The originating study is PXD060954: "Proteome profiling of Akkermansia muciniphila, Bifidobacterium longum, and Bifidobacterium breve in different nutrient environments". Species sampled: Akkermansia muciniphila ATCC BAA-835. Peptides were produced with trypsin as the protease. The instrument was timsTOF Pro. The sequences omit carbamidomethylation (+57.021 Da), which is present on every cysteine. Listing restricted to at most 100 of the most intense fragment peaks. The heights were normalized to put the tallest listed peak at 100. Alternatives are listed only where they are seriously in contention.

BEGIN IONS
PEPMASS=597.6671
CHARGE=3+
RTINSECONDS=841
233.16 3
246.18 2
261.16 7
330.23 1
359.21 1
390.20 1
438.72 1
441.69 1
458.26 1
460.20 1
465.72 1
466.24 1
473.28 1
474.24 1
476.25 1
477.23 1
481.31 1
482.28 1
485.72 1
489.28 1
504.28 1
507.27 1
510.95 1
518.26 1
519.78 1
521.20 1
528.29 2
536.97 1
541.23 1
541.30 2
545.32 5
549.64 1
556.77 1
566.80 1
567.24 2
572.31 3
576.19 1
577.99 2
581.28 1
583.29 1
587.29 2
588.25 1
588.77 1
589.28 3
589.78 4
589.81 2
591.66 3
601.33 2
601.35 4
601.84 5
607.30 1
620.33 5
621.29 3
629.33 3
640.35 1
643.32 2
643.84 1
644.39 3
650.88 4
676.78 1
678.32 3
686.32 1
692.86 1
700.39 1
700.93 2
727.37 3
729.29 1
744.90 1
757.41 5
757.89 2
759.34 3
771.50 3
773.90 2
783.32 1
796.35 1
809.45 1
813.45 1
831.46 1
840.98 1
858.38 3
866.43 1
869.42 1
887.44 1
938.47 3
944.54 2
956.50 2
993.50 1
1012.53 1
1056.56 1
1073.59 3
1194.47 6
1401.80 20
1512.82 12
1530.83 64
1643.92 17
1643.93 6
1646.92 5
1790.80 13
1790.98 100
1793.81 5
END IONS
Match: FLETVKEGDKVEGIVK
Confidence in the match: 50%
Runners-up: FLETVKEGDKVEGLVK (50%)
Precursor neutral mass: 1789.979 Da
Ions assigned under the best match: a2 233.16, y2 246.18, b2 261.16, b3 390.20, int. ETVK 458.26, y14+++ 510.95, y10-H2O++ 528.29, y5 545.32, b5-H2O 572.31, precursor-H2O+++ 591.66, y11++ 601.35, y11++ M+1 601.84, y6 644.39, y12++ 650.88, y14-NH3++ 757.41, y15-H2O++ 813.45, b8-NH3 887.44, y9 944.54, y10-NH3 1056.56, y10 1073.59, y13 1401.80, y14-H2O 1512.82, y14 1530.83, y15 1643.92, precursor 1790.98